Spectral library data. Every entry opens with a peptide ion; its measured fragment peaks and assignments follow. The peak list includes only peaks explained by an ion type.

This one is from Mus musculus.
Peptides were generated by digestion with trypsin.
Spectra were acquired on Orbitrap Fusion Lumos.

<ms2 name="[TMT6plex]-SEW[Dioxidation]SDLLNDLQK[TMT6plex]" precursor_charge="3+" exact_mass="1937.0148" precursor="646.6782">
<mz_values>102.055 201.123 203.066 228.134 229.118 230.077 230.170 244.157 317.202 343.161 376.276 446.245 486.324 487.308 504.334 617.419 664.314 732.446 751.346 829.462 846.488 848.363 866.373 951.462 959.571 961.445 979.457 1092.541 1321.611</mz_values>
<intensity_values>6 6 3 3 4 6 22 3 3 10 56 14 5 15 53 20 20 18 4 6 22 12 100 4 3 6 51 9 8</intensity_values>
<label>"E immonium" "internal DL-28" "internal SD" "internal LN" "internal DL" "internal ND" "cleaved tag" "y2-17^2" "b1" "internal LND" "y1" "b2" "y2-18" "y2-17" "y2" "y3" "b3" "y4" "b4" "y5-17" "y5" "b5-18" "b5" "a6" "y6" "b6-18" "b6" "b7" "b9"</label>
</ms2>
Reliability: fairly high, 90%

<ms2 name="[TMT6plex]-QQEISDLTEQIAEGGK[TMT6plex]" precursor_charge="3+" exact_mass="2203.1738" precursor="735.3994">
<mz_values>101.071 102.055 201.123 203.103 213.087 230.170 231.097 240.098 258.108 316.150 341.146 358.229 359.156 376.276 417.198 433.297 486.288 490.319 522.282 522.784 572.806 587.335 601.351 615.330 619.361 690.398 700.420 728.414 803.483 815.446 912.462 930.473 931.541 1043.557 1060.582 1126.593 1144.604 1255.637 1273.646 1401.704</mz_values>
<intensity_values>4 5 3 5 4 19 14 13 8 3 3 6 10 14 3 29 7 94 5 5 22 3 8 44 58 100 3 41 21 19 4 93 5 42 3 10 18 3 12 8</intensity_values>
<label>"Q immonium" "E immonium" "internal IS" "internal TE-28" "internal TE-18" "cleaved tag" "internal TE" "internal QE-18" "internal QE" "internal ISD" "internal TEQ-18" "b1" "internal TEQ" "y1" "internal SDLT" "y2" "b2" "y3" "y8-17^2" "y8-17^2 M+1" "y9-17^2" "a3" "y4-18" "b3" "y4" "y5" "a4" "b4" "y6" "b5" "b6-18" "b6" "y7" "b7" "y8" "b8-18" "b8" "b9-18" "b9" "b10"</label>
</ms2>
Reliability: high, 99%